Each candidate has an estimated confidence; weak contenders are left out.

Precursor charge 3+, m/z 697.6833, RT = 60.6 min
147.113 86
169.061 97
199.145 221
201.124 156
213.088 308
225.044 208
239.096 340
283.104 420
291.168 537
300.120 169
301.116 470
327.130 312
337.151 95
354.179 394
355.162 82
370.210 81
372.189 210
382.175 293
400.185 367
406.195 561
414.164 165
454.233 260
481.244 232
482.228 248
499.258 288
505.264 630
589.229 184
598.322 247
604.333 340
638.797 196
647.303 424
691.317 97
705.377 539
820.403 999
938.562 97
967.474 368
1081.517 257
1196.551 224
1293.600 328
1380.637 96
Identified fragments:
147.113 y1
291.168 y3
406.195 y4
505.264 y5
604.333 y6
705.377 y7
820.403 y8
967.474 y9
1081.517 y10
1196.551 y11
1293.600 y12
647.303 y12^2
1380.637 y13
301.116 b3
400.185 b4
499.258 b5
598.322 b6
638.797 y12-NH3^2
169.061 b2-H2O
283.104 b3-H2O
382.175 b4-H2O
481.244 b5-H2O
482.228 b5-NH3
372.189 a4
199.145 int(VV)
201.124 int(LS)
213.088 int(PD)
300.120 int(SPD)
327.130 int(PDN)
370.210 int(GNVV)
414.164 int(SPDN)
589.229 int(PDNFD)
Ranking:
1. EGNVVVLSPDNFDTVVDGSK 99%
Modifications: none
Formula: C90H143N23O34
Calculated monoisotopic mass: 2090.0168 Da
Share of listed intensity explained: 86%
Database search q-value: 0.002
Protein: Protein disulfide-isomerase 1 (pdi1, Q86IA3)
Position in protein: 21-40
Observed mass: 2090.028 Da
Peptide ends: one end was not made by the enzyme
Order not shown by the fragments: E1-N3, G18-S19

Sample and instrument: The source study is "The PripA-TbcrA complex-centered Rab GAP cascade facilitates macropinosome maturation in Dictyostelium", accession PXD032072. Organism: Dictyostelium discoideum. Protease: trypsin. Measured on Q Exactive (HCD).